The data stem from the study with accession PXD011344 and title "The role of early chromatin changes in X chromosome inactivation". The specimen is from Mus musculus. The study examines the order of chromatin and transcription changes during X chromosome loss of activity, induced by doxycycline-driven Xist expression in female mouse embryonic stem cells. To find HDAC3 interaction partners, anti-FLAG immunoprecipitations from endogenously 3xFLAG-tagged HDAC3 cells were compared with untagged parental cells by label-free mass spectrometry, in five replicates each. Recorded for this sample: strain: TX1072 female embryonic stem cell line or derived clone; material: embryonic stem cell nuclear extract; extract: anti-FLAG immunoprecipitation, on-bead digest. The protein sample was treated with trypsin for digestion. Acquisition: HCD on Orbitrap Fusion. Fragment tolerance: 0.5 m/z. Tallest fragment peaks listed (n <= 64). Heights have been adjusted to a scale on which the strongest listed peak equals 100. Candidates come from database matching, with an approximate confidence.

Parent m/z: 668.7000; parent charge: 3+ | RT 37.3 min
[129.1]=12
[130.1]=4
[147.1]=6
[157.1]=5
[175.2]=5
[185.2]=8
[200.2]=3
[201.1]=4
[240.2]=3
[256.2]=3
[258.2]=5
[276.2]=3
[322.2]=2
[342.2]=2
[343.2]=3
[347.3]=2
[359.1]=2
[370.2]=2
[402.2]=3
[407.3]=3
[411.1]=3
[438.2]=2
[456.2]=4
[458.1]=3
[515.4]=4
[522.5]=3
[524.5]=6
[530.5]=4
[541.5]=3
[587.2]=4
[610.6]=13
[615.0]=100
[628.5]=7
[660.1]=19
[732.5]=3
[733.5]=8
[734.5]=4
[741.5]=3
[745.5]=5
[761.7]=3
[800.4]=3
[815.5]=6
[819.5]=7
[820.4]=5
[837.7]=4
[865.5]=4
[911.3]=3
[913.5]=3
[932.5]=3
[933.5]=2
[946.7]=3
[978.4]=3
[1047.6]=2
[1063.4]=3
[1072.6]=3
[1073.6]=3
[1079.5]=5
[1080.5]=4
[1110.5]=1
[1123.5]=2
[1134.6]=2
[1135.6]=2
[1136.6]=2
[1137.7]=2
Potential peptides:
1) SDKAILLESDLSTENKLK (99%)
Molecular formula: C86H150N22O32 | Error: -0.2 ppm | Matched intensity: 29% | Bond coverage: 11 of 17 | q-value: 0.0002 | Protein's organism: Mus musculus | Order not shown by the fragments: S1-K3, T13-L17
Interpreted peaks:
[129.1]=12 <y1-H2O>
[130.1]=4 <unknown>
[147.1]=6 <y1>
[157.1]=5 <unknown>
[175.2]=5 <a2>
[185.2]=8 <b2-H2O>
[200.2]=3 <unknown>
[201.1]=4 <unknown>
[240.2]=3 <unknown>
[256.2]=3 <unknown>
[258.2]=5 <unknown>
[276.2]=3 <unknown>
[322.2]=2 <unknown>
[342.2]=2 <unknown>
[343.2]=3 <unknown>
[347.3]=2 <unknown>
[359.1]=2 <unknown>
[370.2]=2 <unknown>
[402.2]=3 <b4>
[407.3]=3 <unknown>
[411.1]=3 <unknown>
[438.2]=2 <unknown>
[456.2]=4 <unknown>
[458.1]=3 <unknown>
[515.4]=4 <b5>
[522.5]=3 <unknown>
[524.5]=6 <y9^2>
[530.5]=4 <unknown>
[541.5]=3 <unknown>
[587.2]=4 <unknown>
[610.6]=13 <b6-H2O>
[615.0]=100 <unknown>
[628.5]=7 <b6>
[660.1]=19 <unknown>
[732.5]=3 <y6>
[733.5]=8 <unknown>
[734.5]=4 <unknown>
[741.5]=3 <b7>
[745.5]=5 <y13^2>
[761.7]=3 <unknown>
[800.4]=3 <unknown>
[815.5]=6 <unknown>
[819.5]=7 <y7>
[820.4]=5 <y7 isotope>
[837.7]=4 <y15^2>
[865.5]=4 <unknown>
[911.3]=3 <unknown>
[913.5]=3 <unknown>
[932.5]=3 <y8>
[933.5]=2 <unknown>
[946.7]=3 <unknown>
[978.4]=3 <unknown>
[1047.6]=2 <y9>
[1063.4]=3 <unknown>
[1072.6]=3 <b10>
[1073.6]=3 <unknown>
[1079.5]=5 <unknown>
[1080.5]=4 <unknown>
[1110.5]=1 <unknown>
[1123.5]=2 <unknown>
[1134.6]=2 <y10>
[1135.6]=2 <y10 isotope>
[1136.6]=2 <unknown>
[1137.7]=2 <unknown>